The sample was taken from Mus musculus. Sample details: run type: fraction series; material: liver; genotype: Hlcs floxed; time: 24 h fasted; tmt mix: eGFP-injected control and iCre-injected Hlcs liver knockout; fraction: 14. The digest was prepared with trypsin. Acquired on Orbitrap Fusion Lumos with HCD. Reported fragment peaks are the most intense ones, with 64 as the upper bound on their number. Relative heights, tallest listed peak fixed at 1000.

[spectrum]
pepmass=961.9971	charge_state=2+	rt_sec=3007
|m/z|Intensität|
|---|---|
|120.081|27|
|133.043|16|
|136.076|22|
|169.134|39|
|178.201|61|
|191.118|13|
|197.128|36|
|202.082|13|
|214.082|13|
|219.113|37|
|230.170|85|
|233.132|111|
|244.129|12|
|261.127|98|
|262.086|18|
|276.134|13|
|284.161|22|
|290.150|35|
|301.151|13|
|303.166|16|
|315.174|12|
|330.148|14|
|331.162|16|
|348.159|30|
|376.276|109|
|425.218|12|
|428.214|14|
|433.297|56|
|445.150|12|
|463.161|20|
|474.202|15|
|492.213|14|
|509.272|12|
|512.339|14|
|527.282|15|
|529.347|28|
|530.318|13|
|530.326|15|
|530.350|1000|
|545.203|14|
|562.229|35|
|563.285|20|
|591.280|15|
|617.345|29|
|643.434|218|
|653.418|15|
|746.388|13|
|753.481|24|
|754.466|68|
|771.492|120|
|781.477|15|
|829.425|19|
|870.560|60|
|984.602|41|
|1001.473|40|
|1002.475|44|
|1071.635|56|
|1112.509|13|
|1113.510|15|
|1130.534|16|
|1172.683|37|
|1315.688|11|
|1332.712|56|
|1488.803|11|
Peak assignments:
m/z 376.28: y1
m/z 433.30: y2
m/z 530.35: y3
m/z 643.43: y4
m/z 771.49: y5
m/z 870.56: y6
m/z 984.60: y7
m/z 1071.64: y8
m/z 1172.68: y9
m/z 1332.71: y10
m/z 1488.80: y12
m/z 261.13: b2
m/z 348.16: b3
m/z 492.21: b5
m/z 591.28: b6
m/z 512.34: y3-H2O
m/z 754.47: y5-NH3
m/z 1315.69: y10-NH3
m/z 197.13: b2-CH4SO
m/z 284.16: b3-CH4SO
m/z 330.15: b3-H2O
m/z 428.21: b5-CH4SO
m/z 474.20: b5-H2O
m/z 527.28: b6-CH4SO
m/z 233.13: a2
m/z 563.29: a6
m/z 202.08: SN internal
m/z 244.13: SGV internal
m/z 262.09: C[Carbamidomethyl]T internal
m/z 301.15: SNV internal
m/z 331.16: SSGV internal
m/z 463.16: C[Carbamidomethyl]TSN internal
m/z 133.04: imm. C(cam)
m/z 230.17: intact tag
Potential peptides:
#1 M[Oxidation]LSSGVC[Carbamidomethyl]TSNVQLPGK[TMT6plex] (99%)
Formula: C77[13C]4H140N21[15N]O27S2 | Backbone bonds with an ion: 14 of 15 | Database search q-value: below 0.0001 | From protein: Retinol dehydrogenase 11 (Rdh11, Q9QYF1) | Organism: Mus musculus | Precursor neutral mass: 1921.980 Da